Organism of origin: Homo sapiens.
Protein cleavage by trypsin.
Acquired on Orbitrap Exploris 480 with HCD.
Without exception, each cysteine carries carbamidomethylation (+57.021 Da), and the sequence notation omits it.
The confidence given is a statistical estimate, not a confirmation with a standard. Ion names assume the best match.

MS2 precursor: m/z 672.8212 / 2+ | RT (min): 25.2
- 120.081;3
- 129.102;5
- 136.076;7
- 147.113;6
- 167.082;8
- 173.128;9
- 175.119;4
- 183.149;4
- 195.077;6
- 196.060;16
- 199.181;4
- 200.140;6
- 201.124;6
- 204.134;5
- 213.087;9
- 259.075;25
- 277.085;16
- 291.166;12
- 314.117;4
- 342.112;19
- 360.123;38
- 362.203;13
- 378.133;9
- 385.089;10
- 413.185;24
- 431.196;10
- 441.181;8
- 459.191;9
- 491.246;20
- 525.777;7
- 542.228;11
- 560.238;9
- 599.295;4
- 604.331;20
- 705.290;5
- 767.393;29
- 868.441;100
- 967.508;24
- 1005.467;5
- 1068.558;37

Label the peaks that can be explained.
y1 +K at 147.11 | y2 +G at 204.13 | y3 +S at 291.17 | y4 +A at 362.20 | y5 +E at 491.25 | y6 +I at 604.33 | y7 +Y at 767.39 | y8 +T at 868.44 | y9 +V at 967.51 | y10 +T at 1068.56 | b2 +EM(ox) at 277.09 | b3 +T at 378.13 | y1-H2O at 129.10 | y10-H2O(2+) at 525.78 | y11-H2O(2+) at 599.30 | b2-CH4SO at 213.09 | b2-H2O at 259.08 | b3-H2O at 360.12 | b4-H2O at 459.19 | b5-H2O at 560.24 | TV-CO internal at 173.13 | TV internal at 201.12 | Imm-Y at 136.08

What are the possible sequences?
EM(ox)TVTYIEASGK
Estimated confidence: 0.99

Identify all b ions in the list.
b2 and b3.

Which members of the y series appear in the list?
y1, y2, y3, y4, y5, y6, y7, y8, y9 and y10.

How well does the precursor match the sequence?
Against the calculated m/z of 672.8212, the error is 0.0 ppm.